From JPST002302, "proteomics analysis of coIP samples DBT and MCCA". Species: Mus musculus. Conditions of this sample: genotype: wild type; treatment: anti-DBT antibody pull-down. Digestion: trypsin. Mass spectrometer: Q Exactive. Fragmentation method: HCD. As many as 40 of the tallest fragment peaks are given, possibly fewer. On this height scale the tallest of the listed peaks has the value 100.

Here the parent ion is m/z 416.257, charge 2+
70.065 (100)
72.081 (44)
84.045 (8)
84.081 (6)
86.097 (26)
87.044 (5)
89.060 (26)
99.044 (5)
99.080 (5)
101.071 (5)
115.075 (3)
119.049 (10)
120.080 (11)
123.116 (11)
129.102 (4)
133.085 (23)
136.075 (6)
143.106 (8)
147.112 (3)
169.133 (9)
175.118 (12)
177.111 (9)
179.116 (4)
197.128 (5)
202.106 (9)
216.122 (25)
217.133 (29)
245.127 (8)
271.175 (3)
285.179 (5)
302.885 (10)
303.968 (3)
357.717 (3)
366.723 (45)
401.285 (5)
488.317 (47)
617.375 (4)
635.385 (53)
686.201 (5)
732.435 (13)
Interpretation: VPFSLLR (prob. 0.99)
Share of listed intensity explained: 69% | Bonds covered: 5 of 6 | Source protein: Heat shock protein beta-1 (Hspb1, P14602) | Protein's organism: Mus musculus | Residues whose order the peaks leave open: none
Matched peaks: 70.065 is imm P, 72.081 is imm V, 86.097 is imm L/I, 120.080 is imm F, 169.133 is a2, 175.118 is y1, 179.116 is b2-H2O, 197.128 is b2, 217.133 is internal PF-CO, 245.127 is internal PF, 271.175 is y2-NH3, 357.717 is y6-H2O++, 366.723 is y6++, 401.285 is y3, 488.317 is y4, 617.375 is y5-H2O, 635.385 is y5, 732.435 is y6